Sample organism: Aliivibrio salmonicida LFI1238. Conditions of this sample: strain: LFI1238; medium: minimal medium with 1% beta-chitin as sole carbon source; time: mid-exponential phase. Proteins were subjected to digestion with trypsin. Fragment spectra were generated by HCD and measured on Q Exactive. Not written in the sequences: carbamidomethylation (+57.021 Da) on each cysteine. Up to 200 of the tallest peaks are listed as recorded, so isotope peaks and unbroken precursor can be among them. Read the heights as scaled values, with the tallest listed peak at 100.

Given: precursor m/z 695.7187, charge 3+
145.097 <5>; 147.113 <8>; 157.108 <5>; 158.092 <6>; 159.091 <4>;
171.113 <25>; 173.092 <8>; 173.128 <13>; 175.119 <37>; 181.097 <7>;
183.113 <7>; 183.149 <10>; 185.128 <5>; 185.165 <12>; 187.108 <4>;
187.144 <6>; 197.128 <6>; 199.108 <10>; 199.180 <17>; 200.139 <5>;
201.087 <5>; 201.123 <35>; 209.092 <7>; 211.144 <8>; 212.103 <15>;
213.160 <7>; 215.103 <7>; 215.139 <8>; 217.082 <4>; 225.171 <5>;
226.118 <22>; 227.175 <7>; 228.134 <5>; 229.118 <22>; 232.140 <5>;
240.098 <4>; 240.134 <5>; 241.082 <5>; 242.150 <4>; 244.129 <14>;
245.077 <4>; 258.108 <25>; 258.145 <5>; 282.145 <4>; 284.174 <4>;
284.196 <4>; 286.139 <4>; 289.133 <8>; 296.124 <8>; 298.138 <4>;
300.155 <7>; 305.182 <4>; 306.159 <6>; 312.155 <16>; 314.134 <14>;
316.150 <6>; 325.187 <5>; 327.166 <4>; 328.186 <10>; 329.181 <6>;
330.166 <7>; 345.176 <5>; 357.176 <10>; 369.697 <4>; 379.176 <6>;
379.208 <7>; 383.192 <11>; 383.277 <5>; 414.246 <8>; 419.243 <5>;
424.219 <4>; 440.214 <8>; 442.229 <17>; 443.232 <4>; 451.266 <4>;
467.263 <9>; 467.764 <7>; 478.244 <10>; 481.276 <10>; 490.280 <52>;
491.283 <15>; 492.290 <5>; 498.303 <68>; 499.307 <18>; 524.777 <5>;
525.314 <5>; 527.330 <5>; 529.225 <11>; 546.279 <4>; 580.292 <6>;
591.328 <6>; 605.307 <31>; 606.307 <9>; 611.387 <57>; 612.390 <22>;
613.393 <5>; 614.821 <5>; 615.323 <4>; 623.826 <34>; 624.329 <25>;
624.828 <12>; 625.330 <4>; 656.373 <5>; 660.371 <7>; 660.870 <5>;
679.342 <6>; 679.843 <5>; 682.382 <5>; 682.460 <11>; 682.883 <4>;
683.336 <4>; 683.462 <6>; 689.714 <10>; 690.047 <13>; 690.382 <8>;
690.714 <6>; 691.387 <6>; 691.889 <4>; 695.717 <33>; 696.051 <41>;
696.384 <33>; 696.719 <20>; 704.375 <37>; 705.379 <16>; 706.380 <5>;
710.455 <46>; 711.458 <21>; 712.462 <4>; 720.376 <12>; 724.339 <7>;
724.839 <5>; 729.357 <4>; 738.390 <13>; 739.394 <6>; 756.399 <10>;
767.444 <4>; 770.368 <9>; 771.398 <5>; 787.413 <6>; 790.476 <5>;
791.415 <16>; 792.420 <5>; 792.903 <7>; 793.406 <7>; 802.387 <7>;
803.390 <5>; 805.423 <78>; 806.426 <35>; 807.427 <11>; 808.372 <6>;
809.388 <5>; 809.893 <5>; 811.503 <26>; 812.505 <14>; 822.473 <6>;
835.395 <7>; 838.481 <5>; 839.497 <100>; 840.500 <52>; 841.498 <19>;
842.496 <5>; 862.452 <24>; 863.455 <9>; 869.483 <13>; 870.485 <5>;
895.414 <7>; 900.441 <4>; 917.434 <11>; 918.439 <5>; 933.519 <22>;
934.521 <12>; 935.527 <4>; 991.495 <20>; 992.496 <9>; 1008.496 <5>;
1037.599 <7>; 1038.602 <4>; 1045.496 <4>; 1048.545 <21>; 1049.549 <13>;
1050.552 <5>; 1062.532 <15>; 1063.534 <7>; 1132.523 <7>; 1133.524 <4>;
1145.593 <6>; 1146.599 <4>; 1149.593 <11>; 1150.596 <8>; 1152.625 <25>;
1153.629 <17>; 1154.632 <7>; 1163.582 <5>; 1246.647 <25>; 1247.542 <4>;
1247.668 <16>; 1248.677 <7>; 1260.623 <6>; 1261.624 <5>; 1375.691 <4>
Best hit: RLIDIVEPTDKTVDALMR [0.99]
Modified residues: none
Chemical formula: C90H157N25O29S
Explained intensity: 69%
Backbone bonds with an ion: 15 of 17
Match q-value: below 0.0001
From protein: Small ribosomal subunit protein uS10 (rpsJ, B6EPS4)
Position in protein: 72-89
Taxon: Aliivibrio salmonicida
Residues the ladder does not order: R1-I3
Matched peaks: [(157.11, "y1-H2O"), (158.09, "y1-NH3"), (171.11, "int PT-CO"), (173.13, "int TV-CO"), (175.12, "y1"), (181.10, "int PT-H2O"), (183.11, "int TV-H2O"), (185.13, "int AL"), (185.17, "int IV-CO"), (187.11, "int VD-CO"), (199.11, "int PT"), (199.18, "int LI-CO"), (201.12, "int TV"), (213.16, "int IV"), (215.10, "int VD"), (217.08, "int TD"), (227.18, "int LI"), (229.12, "int ID"), (244.13, "int DK"), (286.14, "int VDA"), (289.13, "y2-NH3"), (296.12, "int PTD-H2O"), (298.14, "int TVD-H2O"), (300.16, "int DAL"), (306.16, "y2"), (314.13, "int PTD"), (316.15, "int TVD"), (327.17, "int TDK-H2O"), (328.19, "int DIV"), (345.18, "int TDK"), (383.28, "b3"), (419.24, "y3"), (442.23, "int PTDK"), (443.23, "int PTDK M+1"), (467.26, "y8++"), (467.76, "y8++ M+1"), (481.28, "b4-NH3"), (490.28, "y4"), (491.28, "y4 M+1"), (492.29, "y4 M+2"), (498.30, "b4"), (499.31, "b4 M+1"), (524.78, "y9++"), (605.31, "y5"), (606.31, "y5 M+1"), (611.39, "b5"), (612.39, "b5 M+1"), (613.39, "b5 M+2"), (614.82, "y11-H2O++"), (615.32, "y11-H2O++ M+1"), (623.83, "y11++"), (624.33, "y11++ M+1"), (624.83, "y11++ M+2"), (625.33, "y11++ M+3"), (679.34, "y12-H2O++"), (679.84, "y12-H2O++ M+1"), (682.38, "b12-H2O++"), (682.46, "a6"), (682.88, "b12-H2O++ M+1"), (683.46, "a6 M+1"), (689.71, "p-H2O+++"), (690.05, "p-H2O+++ M+1"), (690.38, "p-H2O+++ M+2"), (690.71, "p-H2O+++ M+3"), (695.72, "p+++"), (696.05, "p+++ M+1"), (696.38, "p+++ M+2"), (696.72, "p+++ M+3"), (704.38, "y6"), (705.38, "y6 M+1"), (706.38, "y6 M+2"), (710.46, "b6"), (711.46, "b6 M+1"), (712.46, "b6 M+2"), (787.41, "y7-H2O"), (805.42, "y7"), (806.43, "y7 M+1"), (807.43, "y7 M+2"), (811.50, "a7"), (812.51, "a7 M+1"), (822.47, "b7-NH3"), (839.50, "b7"), (840.50, "b7 M+1"), (841.50, "b7 M+2"), (842.50, "b7 M+3"), (933.52, "y8"), (934.52, "y8 M+1"), (935.53, "y8 M+2"), (1037.60, "b9"), (1038.60, "b9 M+1"), (1048.55, "y9"), (1049.55, "y9 M+1"), (1050.55, "y9 M+2"), (1149.59, "y10"), (1150.60, "y10 M+1"), (1152.63, "b10"), (1153.63, "b10 M+1"), (1154.63, "b10 M+2"), (1246.65, "y11"), (1375.69, "y12")]
Likely interfering peptide: GAEVIGISIDSQFSHNAWR, 3+, precursor 696.35. Ions: b3 258.11, b4 357.18, y4 546.28, y5 683.34, y6 770.37, y7 917.43, y8 1045.50, y9 1132.52